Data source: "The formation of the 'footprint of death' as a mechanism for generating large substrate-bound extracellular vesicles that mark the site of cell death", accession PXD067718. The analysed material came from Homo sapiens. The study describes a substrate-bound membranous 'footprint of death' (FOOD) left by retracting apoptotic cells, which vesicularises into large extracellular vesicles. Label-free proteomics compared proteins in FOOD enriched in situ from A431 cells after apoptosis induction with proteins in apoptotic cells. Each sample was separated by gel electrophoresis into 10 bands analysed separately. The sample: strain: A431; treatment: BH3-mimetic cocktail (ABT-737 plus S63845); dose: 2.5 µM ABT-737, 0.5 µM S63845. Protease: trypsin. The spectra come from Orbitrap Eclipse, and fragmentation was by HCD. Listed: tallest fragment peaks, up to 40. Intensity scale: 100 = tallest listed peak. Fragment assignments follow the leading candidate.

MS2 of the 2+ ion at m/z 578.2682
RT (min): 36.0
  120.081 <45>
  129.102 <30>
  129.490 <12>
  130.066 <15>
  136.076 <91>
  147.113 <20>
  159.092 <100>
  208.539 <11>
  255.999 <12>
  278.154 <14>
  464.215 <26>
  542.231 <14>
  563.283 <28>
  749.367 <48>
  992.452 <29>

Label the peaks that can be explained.
147.113: y1 | 278.154: y2 | 464.215: y4 | 563.283: y5 | 749.367: y6 | 992.452: y8 | 129.102: y1-H2O | 136.076: imm Y | 159.092: imm W

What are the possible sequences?
YGWWVGEMK (confident)

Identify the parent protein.
Src kinase-associated phosphoprotein 2 (SKAP2, O75563), residues 334 to 342.